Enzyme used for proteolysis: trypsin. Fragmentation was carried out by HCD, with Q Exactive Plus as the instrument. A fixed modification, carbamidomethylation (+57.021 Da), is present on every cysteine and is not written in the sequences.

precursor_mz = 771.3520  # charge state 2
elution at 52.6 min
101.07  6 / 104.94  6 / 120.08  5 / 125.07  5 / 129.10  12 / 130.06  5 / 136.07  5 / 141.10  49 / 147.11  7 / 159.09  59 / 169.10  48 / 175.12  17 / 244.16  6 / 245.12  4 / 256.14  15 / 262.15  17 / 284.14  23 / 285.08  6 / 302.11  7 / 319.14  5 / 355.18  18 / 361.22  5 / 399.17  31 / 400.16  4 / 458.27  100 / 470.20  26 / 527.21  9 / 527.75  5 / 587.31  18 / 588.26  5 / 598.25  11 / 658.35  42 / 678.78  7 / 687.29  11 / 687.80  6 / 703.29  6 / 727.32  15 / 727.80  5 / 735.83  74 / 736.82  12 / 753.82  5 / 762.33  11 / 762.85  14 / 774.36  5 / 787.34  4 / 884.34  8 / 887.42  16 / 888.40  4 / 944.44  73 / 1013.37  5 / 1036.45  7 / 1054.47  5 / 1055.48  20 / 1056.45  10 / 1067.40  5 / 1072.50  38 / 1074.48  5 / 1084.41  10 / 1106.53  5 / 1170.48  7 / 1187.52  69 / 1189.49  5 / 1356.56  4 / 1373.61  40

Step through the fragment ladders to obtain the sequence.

Taking the precursor at m/z 771.3520 with its charge of 2+, we get a neutral mass of 1540.689 Da.

y series, C-terminal residue first, counted from water plus a proton (19.018):
y1 175.12: +156.10 = R
y2 262.15: +87.03 = S
y3 361.22: +99.07 = V
y4 458.27: +97.05 = P
y5 587.31: +129.04 = E
y6 658.35: +71.04 = A
y8 887.42: +229.07 = a gap that could be D + N
y9 944.44: +57.02 = G
y10 1072.50: +128.06 = Q
y11 1187.52: +115.02 = D
y12 1373.61: +186.09 = W
Between the last y ion and the whole peptide (MH+): 168.09 = a gap that could be A + P

Reading from the N-terminal end, the b series starts at a proton (1.007):
b2 169.10: +168.09 = a gap that could be A + P
b3 355.18: +186.08 = W
b4 470.20: +115.02 = D

Combined: {168.09}WDQG{229.07}AEPVSR. These steps give only the mass of each gap.

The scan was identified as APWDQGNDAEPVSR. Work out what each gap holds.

The gap of 168.09 is AP, calculated 168.090.
The gap of 229.07 is ND, calculated 229.070.
Its calculated mass is 1540.691 Da, and the precursor gives 1540.689.

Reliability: high, 99%
Peak labels:
m/z 101.07: Q immonium
m/z 141.10: a2
m/z 159.09: W immonium
m/z 169.10: b2
m/z 175.12: y1
m/z 245.12: y2-NH3
m/z 256.14: internal PW-CO
m/z 262.15: y2
m/z 284.14: internal PW
m/z 302.11: internal WD
m/z 355.18: b3
m/z 361.22: y3
m/z 399.17: internal PWD
m/z 458.27: y4
m/z 470.20: b4
m/z 527.75: y10-H2O++
m/z 587.31: y5
m/z 658.35: y6
m/z 727.32: y13-NH3++
m/z 735.83: y13++
m/z 887.42: y8
m/z 944.44: y9
m/z 1055.48: y10-NH3
m/z 1067.40: b10-NH3
m/z 1072.50: y10
m/z 1187.52: y11
m/z 1373.61: y12